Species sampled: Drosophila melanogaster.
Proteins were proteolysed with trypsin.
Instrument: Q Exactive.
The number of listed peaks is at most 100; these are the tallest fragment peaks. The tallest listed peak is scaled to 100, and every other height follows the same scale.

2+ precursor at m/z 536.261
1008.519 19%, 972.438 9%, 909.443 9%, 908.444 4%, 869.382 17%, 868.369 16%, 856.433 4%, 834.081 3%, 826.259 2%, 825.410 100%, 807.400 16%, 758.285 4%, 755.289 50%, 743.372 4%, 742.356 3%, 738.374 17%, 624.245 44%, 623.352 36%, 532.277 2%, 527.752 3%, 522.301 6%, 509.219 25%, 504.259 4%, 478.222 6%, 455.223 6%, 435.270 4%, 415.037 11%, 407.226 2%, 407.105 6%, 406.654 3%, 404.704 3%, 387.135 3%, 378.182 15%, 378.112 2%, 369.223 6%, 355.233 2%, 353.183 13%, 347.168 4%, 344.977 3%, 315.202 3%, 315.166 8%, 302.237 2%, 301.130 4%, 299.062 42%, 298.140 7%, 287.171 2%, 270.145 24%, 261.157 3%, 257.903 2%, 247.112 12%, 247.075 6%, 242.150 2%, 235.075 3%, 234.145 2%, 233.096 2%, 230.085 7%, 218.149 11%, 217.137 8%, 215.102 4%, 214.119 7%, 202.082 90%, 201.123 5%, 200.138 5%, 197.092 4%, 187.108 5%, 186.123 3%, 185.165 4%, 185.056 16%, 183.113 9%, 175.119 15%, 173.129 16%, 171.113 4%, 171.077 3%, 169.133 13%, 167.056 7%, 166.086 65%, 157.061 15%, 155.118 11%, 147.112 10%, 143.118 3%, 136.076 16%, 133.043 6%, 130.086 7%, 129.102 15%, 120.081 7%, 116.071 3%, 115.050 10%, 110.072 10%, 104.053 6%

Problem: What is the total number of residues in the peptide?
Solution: Number of residues: 9.

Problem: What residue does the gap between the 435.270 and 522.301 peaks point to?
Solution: The interval measures 87.031 and matches serine (S), residue mass 87.032.

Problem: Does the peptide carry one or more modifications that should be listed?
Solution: Yes. Present: oxidation on M2.

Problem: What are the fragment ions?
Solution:
m/z 175.119: y1
m/z 435.270: y3
m/z 522.301: y4
m/z 623.352: y5
m/z 738.374: y6
m/z 825.410: y7
m/z 972.438: y8
m/z 247.112: b2
m/z 807.400: y7-18
m/z 908.444: y8-64
m/z 183.113: b2-64
m/z 270.145: b3-64
m/z 504.259: precursor-64^2+
m/z 527.752: precursor-17^2+
m/z 104.053: imm(M)
m/z 120.081: imm(F)

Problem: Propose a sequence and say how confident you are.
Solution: VM[+15.9949]SDTSFLR
Match confidence: very strong

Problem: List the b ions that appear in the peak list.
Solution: b2.

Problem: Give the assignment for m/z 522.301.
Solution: At m/z 522.301 the ion is y4, which denotes the last 4 residues (SFLR), charge 1+.

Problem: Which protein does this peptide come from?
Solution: Male fertility factor kl3 (kl-3, A8Y5B7), residues 3319 to 3327.

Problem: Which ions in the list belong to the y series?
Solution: y1, y3, y4, y5, y6, y7 and y8.